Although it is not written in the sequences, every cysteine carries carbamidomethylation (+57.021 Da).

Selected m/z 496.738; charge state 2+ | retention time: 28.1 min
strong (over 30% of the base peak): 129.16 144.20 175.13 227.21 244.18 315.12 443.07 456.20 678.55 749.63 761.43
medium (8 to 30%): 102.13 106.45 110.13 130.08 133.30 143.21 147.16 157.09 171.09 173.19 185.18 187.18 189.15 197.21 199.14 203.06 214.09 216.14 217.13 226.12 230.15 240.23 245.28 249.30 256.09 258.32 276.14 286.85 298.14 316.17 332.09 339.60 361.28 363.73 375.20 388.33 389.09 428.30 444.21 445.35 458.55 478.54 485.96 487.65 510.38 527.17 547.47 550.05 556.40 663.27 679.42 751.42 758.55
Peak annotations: {"y1 +K": 147.16, "y2 +E": 276.14, "y4 +SF": 510.38, "y6 +PA": 678.55, "y7 +A": 749.63, "b2 +NE": 244.18, "b3 +A": 315.12, "y1-H2O": 129.16, "b2-H2O": 226.12, "b2-NH3": 227.21, "b3-NH3": 298.14, "a2": 216.14, "precursor-H2O 2+": 487.65, "y6 13C": 679.42}
Leading candidate: NEAPASFEK - 0.99
Modifications: none
Explained intensity: 35%
Neutral mass: 991.461 Da
Order taken from the database: N1-E2, P4-A5, S6-F7

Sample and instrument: The proteins underwent trypsin digestion. Fragmentation method: HCD. Fragments were measured at unit resolution, so match them within 0.5 m/z.